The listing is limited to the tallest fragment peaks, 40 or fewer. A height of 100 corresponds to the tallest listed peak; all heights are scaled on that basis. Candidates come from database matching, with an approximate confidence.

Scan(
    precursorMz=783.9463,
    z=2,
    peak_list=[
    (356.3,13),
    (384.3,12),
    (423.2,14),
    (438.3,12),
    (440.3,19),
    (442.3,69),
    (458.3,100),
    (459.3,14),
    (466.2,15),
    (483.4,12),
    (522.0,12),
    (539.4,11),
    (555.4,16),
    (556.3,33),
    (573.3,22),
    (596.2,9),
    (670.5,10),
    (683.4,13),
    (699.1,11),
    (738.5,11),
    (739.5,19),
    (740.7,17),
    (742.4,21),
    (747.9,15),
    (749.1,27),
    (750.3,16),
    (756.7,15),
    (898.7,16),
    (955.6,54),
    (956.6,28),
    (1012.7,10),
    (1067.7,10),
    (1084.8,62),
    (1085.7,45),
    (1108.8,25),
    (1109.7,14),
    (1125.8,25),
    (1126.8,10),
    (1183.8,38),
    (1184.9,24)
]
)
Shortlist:
#1 LGNVVEGNTQLPVVK: near certain
Modified residues: none | Formula: C69H119N19O22 | Mass error: +0.2 ppm | Intensity explained: 57% | Bond coverage: 8 of 14 | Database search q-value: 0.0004 | Measured neutral mass: 1565.878 Da | Order taken from the database: L1-G2, N3-V4, N8-T9, P12-K15
Ion assignments:
| m/z | ion |
|---|---|
| 356.3 | a(4) |
| 384.3 | b(4) |
| 442.3 | y(4) |
| 466.2 | b(5)-NH3 |
| 483.4 | b(5) |
| 555.4 | y(5) |
| 683.4 | y(6) |
| 699.1 | y(13)++ |
| 898.7 | y(8) |
| 955.6 | y(9) |
| 956.6 | y(9) isotope |
| 1012.7 | b(10) |
| 1067.7 | y(10)-NH3 |
| 1084.8 | y(10) |
| 1085.7 | y(10) isotope |
| 1108.8 | b(11)-NH3 |
| 1109.7 | b(11)-NH3 isotope |
| 1125.8 | b(11) |
| 1126.8 | b(11) isotope |
| 1183.8 | y(11) |
| 1184.9 | y(11) isotope |

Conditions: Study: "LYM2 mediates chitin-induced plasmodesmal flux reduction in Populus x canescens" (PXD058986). The origin of the sample is Populus tremula x Populus alba. The study asks whether poplar LYM2 paralogs and PcLYM2-2 splice variants are made as proteins and bind chitin. Leaf protein extracts of soil-grown grey poplar were enriched on chitin magnetic beads, and the pull-downs were separated by SDS-PAGE, digested in-gel and analysed by LC-MS/MS; there is no control group. Sample conditions: strain: INRA 717-1B4; material: leaf; extract: chitin bead affinity pull-down, SDS-PAGE gel slice in-gel tryptic digest. The protein sample was treated with trypsin for digestion. Run on LTQ Orbitrap Velos. Fragments were measured at unit resolution, so match them within 0.5 m/z.